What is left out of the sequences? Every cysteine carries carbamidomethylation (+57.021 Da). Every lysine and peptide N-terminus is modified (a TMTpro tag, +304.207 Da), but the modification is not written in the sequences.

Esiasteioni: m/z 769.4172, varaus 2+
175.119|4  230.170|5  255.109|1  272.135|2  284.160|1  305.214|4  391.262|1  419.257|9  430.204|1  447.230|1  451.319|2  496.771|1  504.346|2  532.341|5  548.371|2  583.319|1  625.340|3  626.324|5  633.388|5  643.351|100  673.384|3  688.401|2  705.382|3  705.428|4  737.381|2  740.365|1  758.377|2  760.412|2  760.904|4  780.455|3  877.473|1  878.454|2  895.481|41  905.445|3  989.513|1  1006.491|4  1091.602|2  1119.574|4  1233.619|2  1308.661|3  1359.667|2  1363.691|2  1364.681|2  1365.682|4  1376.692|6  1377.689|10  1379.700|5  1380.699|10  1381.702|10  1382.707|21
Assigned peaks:
175.12  y1
447.23  y4
643.35  y6
758.38  y7
905.45  y8
1006.49  y9
1119.57  y10
419.26  b1
532.34  b2
633.39  b3
780.46  b4
895.48  b5
1091.60  b7
272.14  y2-NH3
430.20  y4-NH3
625.34  y6-H2O
626.32  y6-NH3
740.37  y7-H2O
877.47  b5-H2O
878.45  b5-NH3
391.26  a1
504.35  a2
760.41  parent-H2O(2+)
760.90  parent-NH3(2+)
284.16  PVS internal
305.21  intact tag
Likeliest peptide: NLTFDPVSANR (prob. 99%)
Mods: only the fixed ones; Elemental formula: C61[13C]7H109N17[15N]2O21; Calculated mass: 1536.8221 Da; Cleavages seen: 7 of 10; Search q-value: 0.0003

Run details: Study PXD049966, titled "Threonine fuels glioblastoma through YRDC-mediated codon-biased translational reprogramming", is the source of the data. Sample source (organism): Homo sapiens. Conditions of this sample: strain: GSC456; material: glioblastoma stem cells; health: glioblastoma; fraction: 04. Digestion enzyme: trypsin. The measurements used Orbitrap Fusion Lumos as the mass spectrometer and HCD for fragmentation.